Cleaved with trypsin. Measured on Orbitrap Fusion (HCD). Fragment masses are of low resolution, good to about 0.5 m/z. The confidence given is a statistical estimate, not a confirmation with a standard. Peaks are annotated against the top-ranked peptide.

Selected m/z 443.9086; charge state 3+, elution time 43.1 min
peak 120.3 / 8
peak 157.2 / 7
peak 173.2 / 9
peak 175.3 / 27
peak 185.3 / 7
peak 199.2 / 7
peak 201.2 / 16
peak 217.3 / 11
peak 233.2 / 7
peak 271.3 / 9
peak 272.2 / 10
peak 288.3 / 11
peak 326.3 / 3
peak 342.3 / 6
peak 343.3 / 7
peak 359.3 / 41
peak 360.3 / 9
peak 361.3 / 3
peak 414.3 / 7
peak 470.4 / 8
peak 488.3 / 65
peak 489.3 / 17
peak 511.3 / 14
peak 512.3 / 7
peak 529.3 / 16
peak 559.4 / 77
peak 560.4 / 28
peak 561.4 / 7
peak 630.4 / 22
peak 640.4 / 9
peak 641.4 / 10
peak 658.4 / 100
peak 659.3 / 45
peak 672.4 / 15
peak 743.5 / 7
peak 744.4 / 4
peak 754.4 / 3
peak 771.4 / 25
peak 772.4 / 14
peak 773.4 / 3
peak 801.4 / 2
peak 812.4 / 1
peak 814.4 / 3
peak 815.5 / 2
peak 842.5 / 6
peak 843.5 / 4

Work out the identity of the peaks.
{"y1 +R": 175.3, "y2 +L": 288.3, "y3 +A": 359.3, "y4 +E": 488.3, "y5 +A": 559.4, "y6 +L": 672.4, "y7 +E": 801.4, "b2 +DR": 272.2, "b3 +A": 343.3, "b5 +VS": 529.3, "b6 +E": 658.4, "b7 +L": 771.4, "b8 +A": 842.5, "y1-H2O": 157.2, "y3-NH3": 342.3, "y4-H2O": 470.4, "b3-NH3": 326.3, "b5-H2O": 511.3, "b6-H2O": 640.4, "b6-NH3": 641.4, "b7-NH3": 754.4, "a4": 414.3, "y2-NH3 or y5-H2O++": 271.3, "y3 isotope": 360.3, "y4 isotope": 489.3, "y5 isotope": 560.4, "b6 isotope": 659.3, "b7 isotope": 772.4, "b8 isotope": 843.5}

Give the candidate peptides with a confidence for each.
DRAVSELAEALR
Assignment confidence: near certain

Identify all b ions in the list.
b2, b3, b5, b6, b7 and b8.

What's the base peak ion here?
The m/z 658.4 peak is b6, meaning the first 6 residues (DRAVSE), charge 1+.

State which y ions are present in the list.
y1, y2, y3, y4, y5, y6 and y7.

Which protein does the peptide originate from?
Disks large homolog 5 (Dlg5, E9Q9R9), residues 552 to 563.